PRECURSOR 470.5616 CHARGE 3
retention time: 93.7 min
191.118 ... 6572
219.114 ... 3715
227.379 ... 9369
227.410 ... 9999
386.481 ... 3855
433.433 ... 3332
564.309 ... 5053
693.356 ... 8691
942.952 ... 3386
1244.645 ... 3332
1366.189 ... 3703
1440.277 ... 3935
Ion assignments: 564.309 y4; 693.356 y5 +E; 219.114 b2 +AF; 191.118 a2
Best match: AFEANPSEELFR (90%)
PTMs: none; Theoretical neutral mass: 1408.6623 Da; Mass error: +0.5 ppm; Matched intensity: 37%; Bond coverage: 3 of 11; Protein match: Small ribosomal subunit protein bS20 (rpsT, Q04L74); Residues: 34-45; Organism: Streptococcus pneumoniae; Observed mass: 1408.663 Da

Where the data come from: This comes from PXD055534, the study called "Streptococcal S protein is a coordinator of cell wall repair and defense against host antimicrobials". Organism(s): Streptococcus pneumoniae D39. Experimental condition: strain: D39; material: cell lysate; medium: C+Y medium; time: exponential phase (OD600 0.2); extract: GFP-Trap pull-down. Proteins were cut into peptides with trypsin. The mass spectrometer used for acquisition was Orbitrap Exploris 480.